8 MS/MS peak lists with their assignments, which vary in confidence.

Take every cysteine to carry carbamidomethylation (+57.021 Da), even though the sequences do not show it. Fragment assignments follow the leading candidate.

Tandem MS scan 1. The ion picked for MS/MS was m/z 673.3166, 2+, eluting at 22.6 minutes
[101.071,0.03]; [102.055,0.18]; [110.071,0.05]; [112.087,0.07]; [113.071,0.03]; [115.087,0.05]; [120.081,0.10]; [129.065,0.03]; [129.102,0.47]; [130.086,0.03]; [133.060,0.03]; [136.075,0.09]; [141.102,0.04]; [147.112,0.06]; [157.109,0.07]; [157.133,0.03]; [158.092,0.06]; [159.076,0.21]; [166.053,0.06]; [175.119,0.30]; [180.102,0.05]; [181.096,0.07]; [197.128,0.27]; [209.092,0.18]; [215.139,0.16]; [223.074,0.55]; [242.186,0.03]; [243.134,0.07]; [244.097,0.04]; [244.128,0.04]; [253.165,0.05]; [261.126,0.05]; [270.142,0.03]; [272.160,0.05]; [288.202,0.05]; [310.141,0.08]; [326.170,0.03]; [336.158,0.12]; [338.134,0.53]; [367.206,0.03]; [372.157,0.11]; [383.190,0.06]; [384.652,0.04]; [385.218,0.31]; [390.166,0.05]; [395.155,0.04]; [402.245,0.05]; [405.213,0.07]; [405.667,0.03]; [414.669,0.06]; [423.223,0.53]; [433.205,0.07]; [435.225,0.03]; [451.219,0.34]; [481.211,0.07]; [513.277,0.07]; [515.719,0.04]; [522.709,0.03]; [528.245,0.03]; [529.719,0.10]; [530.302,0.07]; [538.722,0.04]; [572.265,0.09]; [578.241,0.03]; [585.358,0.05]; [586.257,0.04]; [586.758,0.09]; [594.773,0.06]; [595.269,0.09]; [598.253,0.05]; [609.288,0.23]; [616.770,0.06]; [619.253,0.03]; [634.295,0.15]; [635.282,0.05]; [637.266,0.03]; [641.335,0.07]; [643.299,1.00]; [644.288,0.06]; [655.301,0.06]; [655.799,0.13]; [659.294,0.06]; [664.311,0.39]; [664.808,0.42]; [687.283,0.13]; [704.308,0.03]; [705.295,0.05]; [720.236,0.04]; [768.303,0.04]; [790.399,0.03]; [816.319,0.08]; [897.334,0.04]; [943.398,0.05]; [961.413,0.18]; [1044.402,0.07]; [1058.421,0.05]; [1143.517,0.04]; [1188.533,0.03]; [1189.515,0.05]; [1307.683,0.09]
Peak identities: imm. Q = 101.071 | imm. E = 102.055 | imm. R-NH3 = 112.087 | imm. F = 120.081 | y1-H2O = 157.109 | y1-NH3 = 158.092 | y1 = 175.119 | b2 = 242.186 | y2 = 288.202 | y3-NH3 = 385.218 | y3 = 402.245 | y4-NH3 = 513.277 | b8^2+ = 529.719 | y4 = 530.302 | b9^2+ = 586.257 | y9^2+ = 616.770 | y5-H2O = 641.335 | prec-H2O^2+ = 664.311 | prec-NH3^2+ = 664.808 | b5 = 687.283 | b6 = 816.319 | b8 = 1058.421
Possible peptides: {"IKFEMEQNLR with a calcium ion in place of two protons (+37.947 Da) (unlocalised)": "highly likely"}
Measured neutral mass: 1344.619 Da

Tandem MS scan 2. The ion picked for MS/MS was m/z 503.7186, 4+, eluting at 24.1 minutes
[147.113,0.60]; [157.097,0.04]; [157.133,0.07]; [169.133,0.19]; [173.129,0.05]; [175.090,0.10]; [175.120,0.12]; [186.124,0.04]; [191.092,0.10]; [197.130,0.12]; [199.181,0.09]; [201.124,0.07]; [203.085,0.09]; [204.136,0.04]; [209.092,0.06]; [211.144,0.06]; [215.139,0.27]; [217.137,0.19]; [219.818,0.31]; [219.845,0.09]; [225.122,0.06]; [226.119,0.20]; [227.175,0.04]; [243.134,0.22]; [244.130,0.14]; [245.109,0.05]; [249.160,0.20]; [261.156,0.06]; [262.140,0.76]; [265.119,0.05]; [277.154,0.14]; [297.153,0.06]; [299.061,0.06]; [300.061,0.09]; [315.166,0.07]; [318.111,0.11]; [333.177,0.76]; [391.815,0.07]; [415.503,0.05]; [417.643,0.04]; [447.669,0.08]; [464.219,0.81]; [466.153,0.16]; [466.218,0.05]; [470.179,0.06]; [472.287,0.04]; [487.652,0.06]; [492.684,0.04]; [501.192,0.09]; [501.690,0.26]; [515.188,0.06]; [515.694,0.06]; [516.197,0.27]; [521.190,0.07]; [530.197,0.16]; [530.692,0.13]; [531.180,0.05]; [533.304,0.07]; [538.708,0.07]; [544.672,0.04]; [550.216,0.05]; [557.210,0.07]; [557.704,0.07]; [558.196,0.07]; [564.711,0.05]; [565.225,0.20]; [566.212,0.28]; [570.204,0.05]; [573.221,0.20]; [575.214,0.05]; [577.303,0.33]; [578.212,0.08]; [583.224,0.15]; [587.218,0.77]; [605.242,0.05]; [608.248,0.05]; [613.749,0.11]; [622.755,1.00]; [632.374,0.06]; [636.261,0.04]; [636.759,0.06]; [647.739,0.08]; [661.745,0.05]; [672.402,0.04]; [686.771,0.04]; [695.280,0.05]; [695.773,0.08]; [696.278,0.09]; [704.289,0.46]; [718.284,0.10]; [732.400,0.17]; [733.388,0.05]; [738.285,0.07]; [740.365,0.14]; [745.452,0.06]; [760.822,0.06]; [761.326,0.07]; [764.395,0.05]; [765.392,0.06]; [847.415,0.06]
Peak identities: y1 = 147.113 | y2-H2O = 244.130 | y2 = 262.140 | y3-H2O = 315.166 | MAD internal = 318.111 | y3 = 333.177 | y4 = 464.219 | b8-H2O^2+ = 521.190 | b8^2+ = 530.197 | y5 = 577.303 | b9-H2O^2+ = 578.212 | b9^2+ = 587.218 | b10^2+ = 636.759 | b11^2+ = 718.284 | y6 = 740.365
Possible peptides: {"LEYNYNSHNVYIMADK + a calcium ion in place of two protons (+37.947 Da) (site open)": "highly likely"}
Measured neutral mass: 2010.845 Da

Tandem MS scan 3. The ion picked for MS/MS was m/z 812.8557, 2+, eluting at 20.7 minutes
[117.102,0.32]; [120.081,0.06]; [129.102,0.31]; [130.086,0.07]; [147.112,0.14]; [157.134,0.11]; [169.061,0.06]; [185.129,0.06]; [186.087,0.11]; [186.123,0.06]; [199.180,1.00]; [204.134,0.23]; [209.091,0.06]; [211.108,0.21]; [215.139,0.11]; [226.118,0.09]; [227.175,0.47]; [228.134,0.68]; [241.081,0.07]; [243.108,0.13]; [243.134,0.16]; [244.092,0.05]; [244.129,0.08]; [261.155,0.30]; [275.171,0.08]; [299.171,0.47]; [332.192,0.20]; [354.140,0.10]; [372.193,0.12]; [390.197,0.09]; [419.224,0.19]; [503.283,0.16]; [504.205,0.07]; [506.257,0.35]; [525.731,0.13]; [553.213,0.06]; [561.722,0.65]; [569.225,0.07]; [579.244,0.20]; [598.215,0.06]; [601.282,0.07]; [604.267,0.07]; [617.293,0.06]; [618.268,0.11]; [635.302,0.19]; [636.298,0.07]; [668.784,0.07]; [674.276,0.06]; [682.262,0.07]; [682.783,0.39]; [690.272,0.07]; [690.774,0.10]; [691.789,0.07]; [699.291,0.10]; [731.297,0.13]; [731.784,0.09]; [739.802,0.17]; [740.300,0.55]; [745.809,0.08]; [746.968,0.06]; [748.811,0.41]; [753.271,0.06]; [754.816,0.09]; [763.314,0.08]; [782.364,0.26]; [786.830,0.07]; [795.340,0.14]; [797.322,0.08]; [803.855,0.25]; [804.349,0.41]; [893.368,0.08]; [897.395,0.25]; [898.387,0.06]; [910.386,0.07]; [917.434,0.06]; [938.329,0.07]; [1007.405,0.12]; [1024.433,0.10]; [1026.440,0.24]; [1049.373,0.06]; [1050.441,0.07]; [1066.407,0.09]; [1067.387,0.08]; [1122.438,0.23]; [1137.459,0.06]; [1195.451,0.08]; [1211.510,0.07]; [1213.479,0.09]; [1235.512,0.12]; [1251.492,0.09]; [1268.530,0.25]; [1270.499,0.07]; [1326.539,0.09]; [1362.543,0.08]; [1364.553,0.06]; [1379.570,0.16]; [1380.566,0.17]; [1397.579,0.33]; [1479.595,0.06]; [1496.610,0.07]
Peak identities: y1-H2O = 129.102 | y1-NH3 = 130.086 | y1 = 147.112 | b2-NH3 = 211.108 | b2 = 228.134 | y2-NH3 = 244.129 | y2 = 261.155 | b3 = 299.171 | y3-H2O = 372.193 | y3 = 390.197 | y4 = 503.283 | b5 = 579.244 | y5-NH3 = 601.282 | b6-H2O = 690.272 | y12-NH3^2+ = 690.774 | y12^2+ = 699.291 | y13-NH3^2+ = 754.816 | y13^2+ = 763.314 | prec-H2O^2+ = 803.855 | prec-NH3^2+ = 804.349 | b8 = 893.368 | y8 = 917.434 | b9 = 1007.405 | b10 = 1122.438 | y10-H2O = 1195.451 | y10 = 1213.479 | b11 = 1235.512 | y11 = 1326.539 | b12 = 1364.553 | y12-H2O = 1379.570 | y12-NH3 = 1380.566 | y12 = 1397.579
Possible peptides: {"VQALEEANNDLENK + a calcium ion in place of two protons (+37.947 Da) (site open)": "highly likely"}
Measured neutral mass: 1623.697 Da

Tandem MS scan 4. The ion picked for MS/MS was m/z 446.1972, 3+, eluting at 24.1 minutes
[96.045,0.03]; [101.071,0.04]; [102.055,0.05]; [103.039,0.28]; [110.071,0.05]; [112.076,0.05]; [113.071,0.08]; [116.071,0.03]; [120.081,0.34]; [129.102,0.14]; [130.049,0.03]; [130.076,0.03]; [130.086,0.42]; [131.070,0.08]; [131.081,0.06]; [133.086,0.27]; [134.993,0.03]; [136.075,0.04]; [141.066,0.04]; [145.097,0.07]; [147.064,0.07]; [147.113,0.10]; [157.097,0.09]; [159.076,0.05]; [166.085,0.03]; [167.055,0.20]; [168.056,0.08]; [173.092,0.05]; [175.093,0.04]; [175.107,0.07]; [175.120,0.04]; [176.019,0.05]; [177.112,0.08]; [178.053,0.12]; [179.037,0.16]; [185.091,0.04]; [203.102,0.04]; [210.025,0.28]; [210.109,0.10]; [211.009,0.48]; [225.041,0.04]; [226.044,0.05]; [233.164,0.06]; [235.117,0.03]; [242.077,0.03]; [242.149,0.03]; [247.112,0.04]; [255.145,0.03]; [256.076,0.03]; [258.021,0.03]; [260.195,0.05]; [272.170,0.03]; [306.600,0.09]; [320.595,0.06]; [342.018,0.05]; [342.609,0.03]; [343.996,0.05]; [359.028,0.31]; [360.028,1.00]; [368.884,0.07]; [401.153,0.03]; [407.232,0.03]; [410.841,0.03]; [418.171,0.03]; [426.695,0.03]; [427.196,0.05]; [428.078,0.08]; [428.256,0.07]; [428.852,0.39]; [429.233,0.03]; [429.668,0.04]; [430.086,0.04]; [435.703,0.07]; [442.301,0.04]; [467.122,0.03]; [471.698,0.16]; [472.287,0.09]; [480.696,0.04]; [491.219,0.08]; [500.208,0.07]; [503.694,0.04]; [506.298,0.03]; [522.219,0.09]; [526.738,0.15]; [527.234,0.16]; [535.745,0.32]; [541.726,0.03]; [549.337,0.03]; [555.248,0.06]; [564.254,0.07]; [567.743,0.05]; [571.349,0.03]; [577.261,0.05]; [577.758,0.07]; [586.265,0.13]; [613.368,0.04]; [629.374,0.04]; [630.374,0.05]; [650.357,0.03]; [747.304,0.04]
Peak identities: imm. E = 102.055 | imm. F = 120.081 | y1-H2O = 129.102 | y1-NH3 = 130.086 | y1 = 147.113 | a2 = 175.107 | b2-H2O = 185.091 | b2 = 203.102 | y2 = 260.195 | y3 = 407.232 | y4-CH4SO = 442.301 | y4 = 506.298 | y9-CH4SO^2+ = 535.745 | y9^2+ = 567.743
Possible peptides: {"TTAENEFVM[Oxidation]LK with a calcium ion in place of two protons (+37.947 Da); the site is not settled": "about even"}
Measured neutral mass: 1335.570 Da

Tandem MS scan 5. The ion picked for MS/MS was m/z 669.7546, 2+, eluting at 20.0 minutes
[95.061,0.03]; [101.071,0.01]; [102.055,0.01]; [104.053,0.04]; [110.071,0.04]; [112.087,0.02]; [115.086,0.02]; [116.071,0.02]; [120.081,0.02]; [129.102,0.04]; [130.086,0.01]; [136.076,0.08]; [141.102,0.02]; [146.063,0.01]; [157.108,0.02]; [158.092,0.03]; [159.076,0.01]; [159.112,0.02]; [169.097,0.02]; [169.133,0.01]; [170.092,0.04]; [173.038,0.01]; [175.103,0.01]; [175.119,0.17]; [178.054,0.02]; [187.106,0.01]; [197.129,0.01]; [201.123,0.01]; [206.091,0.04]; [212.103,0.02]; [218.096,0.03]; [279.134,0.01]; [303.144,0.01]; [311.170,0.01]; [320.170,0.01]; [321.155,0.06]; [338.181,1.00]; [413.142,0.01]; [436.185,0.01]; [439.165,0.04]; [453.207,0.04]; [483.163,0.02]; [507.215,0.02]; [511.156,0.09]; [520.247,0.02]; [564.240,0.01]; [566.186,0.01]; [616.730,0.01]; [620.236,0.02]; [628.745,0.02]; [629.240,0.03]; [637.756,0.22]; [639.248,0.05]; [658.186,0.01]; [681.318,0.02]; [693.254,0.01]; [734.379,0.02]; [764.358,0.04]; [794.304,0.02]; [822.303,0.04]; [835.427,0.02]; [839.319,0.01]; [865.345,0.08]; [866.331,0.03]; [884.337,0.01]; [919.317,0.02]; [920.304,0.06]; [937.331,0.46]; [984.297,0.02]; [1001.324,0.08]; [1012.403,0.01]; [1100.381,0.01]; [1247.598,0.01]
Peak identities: imm. Q = 101.071 | imm. E = 102.055 | imm. M = 104.053 | imm. R-NH3 = 112.087 | imm. Y = 136.076 | y1-H2O = 157.108 | y1-NH3 = 158.092 | y1 = 175.119 | a2 = 218.096 | y2-H2O = 320.170 | y2-NH3 = 321.155 | y2 = 338.181 | y3-NH3 = 436.185 | y3 = 453.207 | a4 = 483.163 | b4 = 511.156 | y4-H2O = 564.240 | prec-CH4SO^2+ = 637.756 | b5 = 658.186 | y5 = 681.318 | y6-CH4SO = 764.358 | b7-CH4SO = 822.303 | b8-CH4SO = 937.331 | b8-NH3 = 984.297 | b8 = 1001.324
Possible peptides: {"NMQDM[Oxidation]VEDYR and a sodium ion in place of a proton (+21.982 Da), position not fixed by the fragments": "highly likely"}
Measured neutral mass: 1337.495 Da

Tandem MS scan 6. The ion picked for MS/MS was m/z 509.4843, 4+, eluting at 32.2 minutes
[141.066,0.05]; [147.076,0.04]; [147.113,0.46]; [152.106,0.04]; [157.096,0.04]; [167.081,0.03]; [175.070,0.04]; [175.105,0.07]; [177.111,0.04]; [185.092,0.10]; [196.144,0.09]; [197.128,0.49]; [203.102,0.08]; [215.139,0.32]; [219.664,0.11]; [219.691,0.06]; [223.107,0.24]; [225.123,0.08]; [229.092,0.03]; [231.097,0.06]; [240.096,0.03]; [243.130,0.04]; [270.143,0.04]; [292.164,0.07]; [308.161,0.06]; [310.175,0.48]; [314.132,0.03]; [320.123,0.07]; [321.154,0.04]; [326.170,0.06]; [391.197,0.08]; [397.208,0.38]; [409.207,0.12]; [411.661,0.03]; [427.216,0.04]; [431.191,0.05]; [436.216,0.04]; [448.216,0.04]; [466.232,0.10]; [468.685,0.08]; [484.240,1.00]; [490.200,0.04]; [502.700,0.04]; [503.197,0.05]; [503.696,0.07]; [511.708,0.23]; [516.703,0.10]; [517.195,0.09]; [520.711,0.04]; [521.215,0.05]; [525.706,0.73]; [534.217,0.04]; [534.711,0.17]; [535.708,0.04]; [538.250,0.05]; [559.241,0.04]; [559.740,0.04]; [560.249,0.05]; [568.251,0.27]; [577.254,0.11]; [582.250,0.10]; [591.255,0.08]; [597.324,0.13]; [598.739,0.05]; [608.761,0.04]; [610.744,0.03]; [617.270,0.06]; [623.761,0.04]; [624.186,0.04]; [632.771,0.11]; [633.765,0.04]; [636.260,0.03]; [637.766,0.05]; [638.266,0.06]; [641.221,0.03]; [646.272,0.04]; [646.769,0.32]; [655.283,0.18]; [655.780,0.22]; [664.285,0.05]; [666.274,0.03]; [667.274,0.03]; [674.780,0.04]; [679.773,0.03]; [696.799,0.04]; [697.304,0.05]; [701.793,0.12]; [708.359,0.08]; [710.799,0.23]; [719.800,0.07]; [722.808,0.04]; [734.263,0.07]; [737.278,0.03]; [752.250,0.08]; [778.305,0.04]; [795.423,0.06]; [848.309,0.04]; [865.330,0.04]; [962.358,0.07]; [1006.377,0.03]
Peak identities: -
Possible peptides: unassigned
Measured neutral mass: 2033.908 Da

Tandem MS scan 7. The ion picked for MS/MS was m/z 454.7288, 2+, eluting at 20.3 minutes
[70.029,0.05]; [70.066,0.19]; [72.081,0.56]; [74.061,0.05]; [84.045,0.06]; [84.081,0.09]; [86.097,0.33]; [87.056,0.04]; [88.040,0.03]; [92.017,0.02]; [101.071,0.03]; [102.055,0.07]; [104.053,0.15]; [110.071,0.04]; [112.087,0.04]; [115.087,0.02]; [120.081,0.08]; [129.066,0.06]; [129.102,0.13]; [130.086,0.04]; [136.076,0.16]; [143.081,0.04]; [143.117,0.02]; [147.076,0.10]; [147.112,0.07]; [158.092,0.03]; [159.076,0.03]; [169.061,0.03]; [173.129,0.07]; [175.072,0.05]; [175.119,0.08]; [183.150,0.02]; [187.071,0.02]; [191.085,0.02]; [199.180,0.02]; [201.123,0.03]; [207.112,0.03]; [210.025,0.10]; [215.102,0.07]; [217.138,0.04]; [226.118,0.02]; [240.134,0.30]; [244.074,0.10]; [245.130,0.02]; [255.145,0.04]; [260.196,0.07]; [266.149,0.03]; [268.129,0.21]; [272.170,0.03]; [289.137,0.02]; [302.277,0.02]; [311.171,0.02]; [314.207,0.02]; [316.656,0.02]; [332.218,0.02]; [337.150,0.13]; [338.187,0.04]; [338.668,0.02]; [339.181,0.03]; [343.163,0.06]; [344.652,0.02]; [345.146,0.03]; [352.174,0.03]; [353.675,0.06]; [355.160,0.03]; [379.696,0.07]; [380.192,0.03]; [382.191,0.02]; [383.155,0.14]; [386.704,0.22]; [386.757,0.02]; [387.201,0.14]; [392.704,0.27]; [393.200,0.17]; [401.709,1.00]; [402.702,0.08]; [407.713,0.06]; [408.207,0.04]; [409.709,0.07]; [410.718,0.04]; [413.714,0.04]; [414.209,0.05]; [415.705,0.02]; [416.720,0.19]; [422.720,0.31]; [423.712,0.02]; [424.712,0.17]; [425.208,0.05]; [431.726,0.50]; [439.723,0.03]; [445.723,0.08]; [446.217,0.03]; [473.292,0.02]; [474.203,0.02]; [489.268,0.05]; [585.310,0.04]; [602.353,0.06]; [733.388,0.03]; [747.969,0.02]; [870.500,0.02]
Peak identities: imm. K-NH3 = 84.081 | imm. L/I = 86.097 | imm. N = 87.056 | imm. D = 88.040 | imm. M = 104.053 | y1-H2O = 129.102 | y1-NH3 = 130.086 | a2 = 147.076 | y1 = 147.112 | b2 = 175.072 | y2 = 260.196 | LND internal = 343.163 | y7-H2O^2+ = 401.709 | y7^2+ = 410.718 | prec-NH3^2+ = 445.723 | MLND internal = 474.203 | y4 = 489.268 | y5 = 602.353 | y6 = 733.388
Possible peptides: {"SSMLNDLK as its M+1 isotope": "highly likely"}
Modifications: none
Formula: C37H66N10O14S
Cleavages seen: 6 of 7
Measured neutral mass: 907.443 Da (M+1 peak)

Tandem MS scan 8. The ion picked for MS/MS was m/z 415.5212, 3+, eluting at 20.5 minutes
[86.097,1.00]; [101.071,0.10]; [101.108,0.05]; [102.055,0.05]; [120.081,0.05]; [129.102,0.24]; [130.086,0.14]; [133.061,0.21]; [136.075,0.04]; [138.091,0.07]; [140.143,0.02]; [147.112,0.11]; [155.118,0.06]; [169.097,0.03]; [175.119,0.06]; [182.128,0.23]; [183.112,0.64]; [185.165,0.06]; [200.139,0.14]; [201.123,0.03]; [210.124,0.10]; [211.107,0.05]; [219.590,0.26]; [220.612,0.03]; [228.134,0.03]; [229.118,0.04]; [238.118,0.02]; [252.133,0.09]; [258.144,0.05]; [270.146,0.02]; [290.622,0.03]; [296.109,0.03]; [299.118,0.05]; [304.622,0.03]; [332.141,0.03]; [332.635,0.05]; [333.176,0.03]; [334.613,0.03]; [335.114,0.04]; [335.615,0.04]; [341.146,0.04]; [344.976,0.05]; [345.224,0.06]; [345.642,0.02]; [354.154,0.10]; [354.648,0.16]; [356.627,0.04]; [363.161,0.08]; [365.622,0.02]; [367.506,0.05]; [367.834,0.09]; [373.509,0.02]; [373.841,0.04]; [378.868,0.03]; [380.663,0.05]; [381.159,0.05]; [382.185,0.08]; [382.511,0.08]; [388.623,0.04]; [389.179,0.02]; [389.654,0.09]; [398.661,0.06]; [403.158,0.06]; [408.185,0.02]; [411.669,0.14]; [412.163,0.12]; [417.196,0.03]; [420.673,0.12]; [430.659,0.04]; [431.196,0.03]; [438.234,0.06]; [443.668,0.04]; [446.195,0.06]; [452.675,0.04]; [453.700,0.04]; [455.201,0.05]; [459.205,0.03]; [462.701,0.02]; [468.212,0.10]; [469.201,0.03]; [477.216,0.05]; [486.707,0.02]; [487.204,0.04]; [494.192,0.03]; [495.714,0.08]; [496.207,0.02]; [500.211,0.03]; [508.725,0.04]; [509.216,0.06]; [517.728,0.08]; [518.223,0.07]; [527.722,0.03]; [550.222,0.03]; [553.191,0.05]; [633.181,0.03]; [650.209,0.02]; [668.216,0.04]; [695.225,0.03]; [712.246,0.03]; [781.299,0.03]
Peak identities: imm. L/I = 86.097 | a1 = 101.071 | imm. K = 101.108 | imm. E = 102.055 | y1-H2O = 129.102 | y1-NH3 = 130.086 | y1 = 147.112 | a2 = 200.139 | b2-H2O = 210.124 | b2-NH3 = 211.107 | b2 = 228.134 | y2-H2O = 258.144 | y7-CH4SO^2+ = 420.673 | y7-H2O^2+ = 443.668 | y7^2+ = 452.675 | y8-CH4SO^2+ = 477.216 | b4 = 494.192 | y8-H2O^2+ = 500.211 | y8^2+ = 509.216
Possible peptides: {"QVLDNLTM[Oxidation]EK, carrying a calcium ion in place of two protons (+37.947 Da) at an undetermined site": "less likely"}
Measured neutral mass: 1243.542 Da

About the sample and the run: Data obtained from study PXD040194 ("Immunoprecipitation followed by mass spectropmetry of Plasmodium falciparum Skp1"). Sample: Plasmodium falciparum 3D7. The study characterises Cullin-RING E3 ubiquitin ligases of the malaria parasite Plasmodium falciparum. Saponin-isolated asexual parasites lysed in NP-40 buffer; GFP-Trap immunoprecipitation; SDS elution, short-stacked SDS-PAGE band, in-gel trypsin digestion; LC-MS/MS on Q Exactive HF with HCD fragmentation; Proteome Discoverer/Sequest HT results. Protein cleavage by trypsin. The measurements used Q Exactive HF as the mass spectrometer and HCD for fragmentation.